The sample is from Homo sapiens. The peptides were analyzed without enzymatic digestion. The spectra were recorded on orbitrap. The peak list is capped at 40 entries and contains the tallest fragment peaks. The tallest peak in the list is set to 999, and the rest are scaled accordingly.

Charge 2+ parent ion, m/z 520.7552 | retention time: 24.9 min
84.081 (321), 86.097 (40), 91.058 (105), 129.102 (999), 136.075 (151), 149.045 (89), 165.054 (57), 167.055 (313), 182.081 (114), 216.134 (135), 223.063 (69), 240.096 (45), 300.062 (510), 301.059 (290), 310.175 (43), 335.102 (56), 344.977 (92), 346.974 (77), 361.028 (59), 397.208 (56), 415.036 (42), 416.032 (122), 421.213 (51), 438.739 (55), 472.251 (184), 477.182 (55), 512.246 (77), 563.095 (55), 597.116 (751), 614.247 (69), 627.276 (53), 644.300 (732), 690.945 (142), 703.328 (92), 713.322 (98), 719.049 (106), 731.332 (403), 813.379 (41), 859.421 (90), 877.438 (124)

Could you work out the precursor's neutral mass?
1039.496 Da, i.e. (m/z − 1.00728) × 2.

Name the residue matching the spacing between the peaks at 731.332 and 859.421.
Gap: 128.089 | Match: lysine (K) | Residue mass: 128.095

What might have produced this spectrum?
RLSDGDSKY
Match confidence: 99%
Could also be: nothing close

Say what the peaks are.
  84.081 immonium K-NH3
  86.097 immonium L/I
  136.075 immonium Y
  182.081 y1
  310.175 y2
  397.208 y3
  421.213 b8-H2O++
  472.251 b4
  512.246 parent-NH3++
  627.276 b6-NH3
  644.300 b6
  713.322 b7-H2O
  731.332 b7
  859.421 b8

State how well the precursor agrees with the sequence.
+2.3 ppm, based on a calculated m/z of 520.7540.

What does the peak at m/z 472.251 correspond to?
The signal at m/z 472.251 is annotated b4: the first 4 residues (RLSD), charge 1+.

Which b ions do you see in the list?
b4, b6, b7 and b8.